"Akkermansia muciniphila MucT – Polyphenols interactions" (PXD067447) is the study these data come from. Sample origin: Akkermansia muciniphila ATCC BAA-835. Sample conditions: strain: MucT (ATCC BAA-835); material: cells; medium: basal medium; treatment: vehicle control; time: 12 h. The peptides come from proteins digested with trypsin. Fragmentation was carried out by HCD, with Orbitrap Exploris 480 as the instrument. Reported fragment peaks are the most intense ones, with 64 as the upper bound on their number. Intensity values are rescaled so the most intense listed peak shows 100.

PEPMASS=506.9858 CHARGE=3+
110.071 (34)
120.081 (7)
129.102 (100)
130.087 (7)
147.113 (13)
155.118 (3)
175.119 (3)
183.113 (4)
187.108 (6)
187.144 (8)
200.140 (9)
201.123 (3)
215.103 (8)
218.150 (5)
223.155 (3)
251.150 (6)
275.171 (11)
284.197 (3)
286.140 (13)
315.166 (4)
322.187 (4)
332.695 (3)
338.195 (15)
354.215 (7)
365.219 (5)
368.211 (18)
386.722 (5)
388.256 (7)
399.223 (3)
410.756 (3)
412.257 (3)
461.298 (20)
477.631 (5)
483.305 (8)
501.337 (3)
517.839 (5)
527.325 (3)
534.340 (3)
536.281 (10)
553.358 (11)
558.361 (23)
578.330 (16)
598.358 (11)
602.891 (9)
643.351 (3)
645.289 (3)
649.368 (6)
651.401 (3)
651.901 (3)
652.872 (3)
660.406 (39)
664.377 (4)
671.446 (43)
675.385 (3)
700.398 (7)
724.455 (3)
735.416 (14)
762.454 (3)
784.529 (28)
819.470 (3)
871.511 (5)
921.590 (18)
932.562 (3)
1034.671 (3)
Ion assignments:
129.102,y1-H2O
671.446,y7
660.406,y13^2
110.071,imm. H
784.529,y8
558.361,y6
461.298,y9^2
368.211,b7^2
921.590,y9
735.416,b7
147.113,y1
286.140,DVA internal
275.171,y3
553.358,y11^2
598.358,b6
200.140,b2
602.891,y12^2
215.103,DV internal
483.305,y14^3
388.256,y4
130.087,y1-NH3
251.150,LH internal
187.108,DV-CO internal
517.839,y10^2
218.150,y2
315.166,b3
322.187,ALH internal
183.113,b2-NH3
1034.671,y10
284.197,VAL internal
501.337,y5
724.455,y14^2
201.123,y2-NH3
399.223,DVAL internal
223.155,LH-CO internal
651.901,b13^2 M+1
651.401,b13^2
Rank 1: AKDVALHIIGLLGAK - 0.99
PTMs: none
Molecular formula: C70H123N19O18
Calculated monoisotopic mass: 1517.9293 Da
Precursor mass error: +4.1 ppm
Explained intensity: 78%
Bond coverage: 14 of 14
Species: Akkermansia muciniphila
Observed mass: 1517.936 Da
Order taken from the database: none